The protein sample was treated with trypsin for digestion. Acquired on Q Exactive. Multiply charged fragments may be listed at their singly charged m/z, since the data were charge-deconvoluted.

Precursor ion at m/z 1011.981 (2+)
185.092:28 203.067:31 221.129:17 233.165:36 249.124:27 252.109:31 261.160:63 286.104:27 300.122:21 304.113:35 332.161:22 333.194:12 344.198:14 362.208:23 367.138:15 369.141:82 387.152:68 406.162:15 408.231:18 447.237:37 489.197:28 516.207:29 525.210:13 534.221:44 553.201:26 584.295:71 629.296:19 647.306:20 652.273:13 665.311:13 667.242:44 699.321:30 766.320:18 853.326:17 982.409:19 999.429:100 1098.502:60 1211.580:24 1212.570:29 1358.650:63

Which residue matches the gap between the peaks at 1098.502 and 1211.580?
Delta = 113.078; match: leucine or isoleucine (L/I) (residue mass 113.084).

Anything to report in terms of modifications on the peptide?
No, nothing to report.

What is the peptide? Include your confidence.
1. SDTTFLFLVGQDDHNWK - 99%

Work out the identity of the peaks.
203.067 b2, 221.129 internal TF-CO, 233.165 internal FL-CO, 249.124 internal TF, 252.109 internal HN, 261.160 internal FL, 286.104 b3-H2O, 304.113 b3, 333.194 y2, 344.198 internal TFL-H2O, 362.208 internal TFL, 367.138 internal DHN, 387.152 b4-H2O, 408.231 internal FLF, 447.237 y3, 534.221 b5-H2O, 584.295 y4, 647.306 b6-H2O, 665.311 b6, 699.321 y5, 982.409 y8-NH3, 999.429 y8, 1098.502 y9, 1211.580 y10, 1358.650 y11

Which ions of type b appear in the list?
b2, b3 and b6.

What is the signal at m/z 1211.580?
m/z: 1211.580 | Ion: y10 | Description: the last 10 residues (LVGQDDHNWK), charge 1+

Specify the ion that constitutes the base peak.
m/z 999.429 is due to y8, that is, the last 8 residues (GQDDHNWK), charge 1+.

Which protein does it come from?
Acyl-coenzyme A thioesterase 1 (Acot1, O55137), residues 312 to 328; it is shared, with other genes numbering 1.